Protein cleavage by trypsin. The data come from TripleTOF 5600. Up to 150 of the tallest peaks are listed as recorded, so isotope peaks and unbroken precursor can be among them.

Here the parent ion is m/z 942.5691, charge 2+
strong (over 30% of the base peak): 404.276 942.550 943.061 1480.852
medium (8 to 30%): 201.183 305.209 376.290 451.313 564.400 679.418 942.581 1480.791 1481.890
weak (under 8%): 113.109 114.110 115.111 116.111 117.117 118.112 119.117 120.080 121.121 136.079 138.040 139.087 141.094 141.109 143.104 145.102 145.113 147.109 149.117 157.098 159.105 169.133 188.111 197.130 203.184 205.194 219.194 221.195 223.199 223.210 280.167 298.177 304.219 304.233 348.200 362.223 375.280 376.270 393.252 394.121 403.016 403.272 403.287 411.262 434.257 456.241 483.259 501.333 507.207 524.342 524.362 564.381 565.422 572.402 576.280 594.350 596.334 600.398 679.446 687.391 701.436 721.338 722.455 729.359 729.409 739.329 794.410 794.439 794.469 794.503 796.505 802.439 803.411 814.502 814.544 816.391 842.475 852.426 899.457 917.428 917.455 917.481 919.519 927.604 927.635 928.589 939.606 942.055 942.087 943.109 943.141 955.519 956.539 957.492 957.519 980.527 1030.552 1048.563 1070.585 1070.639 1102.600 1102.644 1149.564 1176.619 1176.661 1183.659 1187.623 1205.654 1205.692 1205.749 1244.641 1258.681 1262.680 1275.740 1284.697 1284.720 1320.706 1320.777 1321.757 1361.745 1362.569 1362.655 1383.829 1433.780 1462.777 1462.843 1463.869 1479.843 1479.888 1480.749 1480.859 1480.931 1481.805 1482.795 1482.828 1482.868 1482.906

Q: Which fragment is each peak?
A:
| m/z | ion |
|---|---|
| 451.31 | y1 +K[+304.2054] |
| 564.40 | y2 +I |
| 679.42 | y3 +D |
| 794.47 | y4 +D |
| 957.52 | y5 +Y |
| 1070.59 | y6 +I |
| 1183.66 | y7 +L |
| 1284.72 | y8 +T |
| 1480.86 | y10 +PV |
| 404.28 | b1 +[+304.2054]-V |
| 501.33 | b2 +P |
| 600.40 | b3 +V |
| 701.44 | b4 +T |
| 814.54 | b5 +L |
| 927.60 | b6 +I |
| 1205.69 | b8 +YD |
| 1320.71 | b9 +D |
| 1433.78 | b10 +I |
| 1462.84 | y10-H2O |
| 796.51 | b5-H2O |
| 376.29 | a1 |
| 572.40 | a3 |
| 394.12 | YDD internal |
| 524.34 | PVTLI internal |
| 305.21 | cleaved tag |
| 113.11 | reporter ion |
| 114.11 | reporter ion |
| 115.11 | reporter ion |
| 116.11 | reporter ion |
| 117.12 | reporter ion |
| 118.11 | reporter ion |
| 119.12 | reporter ion |
| 121.12 | reporter ion |

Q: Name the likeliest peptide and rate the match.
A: [+304.2054]-VPVTLIYDDIK[+304.2054]
Reliability: 0.99

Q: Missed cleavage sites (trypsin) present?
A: Missed sites: 0.

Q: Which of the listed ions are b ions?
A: b1, b2, b3, b4, b5, b6, b8, b9 and b10.